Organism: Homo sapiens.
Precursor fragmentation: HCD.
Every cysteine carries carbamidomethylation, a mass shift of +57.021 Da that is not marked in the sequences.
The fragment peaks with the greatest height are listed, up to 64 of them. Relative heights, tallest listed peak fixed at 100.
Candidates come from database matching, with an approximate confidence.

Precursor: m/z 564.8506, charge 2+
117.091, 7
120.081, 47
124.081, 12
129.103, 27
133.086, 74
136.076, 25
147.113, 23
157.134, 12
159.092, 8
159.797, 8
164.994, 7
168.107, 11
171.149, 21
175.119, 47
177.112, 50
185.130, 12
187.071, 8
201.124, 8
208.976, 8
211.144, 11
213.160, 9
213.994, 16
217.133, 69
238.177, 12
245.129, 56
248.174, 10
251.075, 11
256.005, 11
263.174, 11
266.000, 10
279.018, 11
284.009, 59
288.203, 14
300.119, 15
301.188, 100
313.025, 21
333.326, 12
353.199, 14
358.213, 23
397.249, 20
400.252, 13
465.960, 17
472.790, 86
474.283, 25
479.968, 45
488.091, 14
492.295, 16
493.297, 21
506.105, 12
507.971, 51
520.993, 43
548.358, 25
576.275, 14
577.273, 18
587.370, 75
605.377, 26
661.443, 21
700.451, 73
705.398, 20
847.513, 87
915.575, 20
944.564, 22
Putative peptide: LAPFLLWLR (99%)
Chemical formula: C58H89N13O10
Protein match: E-selectin (SELE, P16581)
Residues: 571-579
Organism: Homo sapiens
Precursor neutral mass: 1127.687 Da
Order not fixed by the main ion series: L1-A2
Marked peaks: 847.51 -> y6, 472.79 -> y7++, 587.37 -> y4, 700.45 -> y5, 175.12 -> y1, 120.08 -> imm F, 474.28 -> y3, 358.21 -> internal PFL, 944.56 -> y7, 288.20 -> y2, 157.13 -> a2, 185.13 -> b2, 159.09 -> imm W